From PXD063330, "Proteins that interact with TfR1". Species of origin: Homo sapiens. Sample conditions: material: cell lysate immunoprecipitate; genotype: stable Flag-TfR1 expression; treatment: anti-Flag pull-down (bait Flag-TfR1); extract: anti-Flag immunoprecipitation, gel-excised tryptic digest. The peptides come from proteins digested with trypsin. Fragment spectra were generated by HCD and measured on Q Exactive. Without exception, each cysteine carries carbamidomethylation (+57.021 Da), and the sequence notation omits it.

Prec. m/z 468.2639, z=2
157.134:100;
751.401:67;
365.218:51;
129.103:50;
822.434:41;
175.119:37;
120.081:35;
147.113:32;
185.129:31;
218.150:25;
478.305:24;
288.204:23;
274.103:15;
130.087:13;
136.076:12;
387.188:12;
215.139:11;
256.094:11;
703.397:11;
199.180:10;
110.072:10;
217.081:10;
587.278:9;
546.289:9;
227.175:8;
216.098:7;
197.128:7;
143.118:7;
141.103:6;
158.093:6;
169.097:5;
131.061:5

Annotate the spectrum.
157.134 is a2, 751.401 is y7, 365.218 is y3, 129.103 is y1-H2O, 822.434 is y8, 120.081 is F immonium, 147.113 is y1, 185.129 is b2, 218.150 is y2, 478.305 is y4, 274.103 is int. GSE, 130.087 is y1-NH3, 387.188 is int. GSEL, 256.094 is int. GSE-H2O, 217.081 is int. SE, 216.098 is int. AGS

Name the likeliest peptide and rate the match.
1. LAGSELFAK, 99%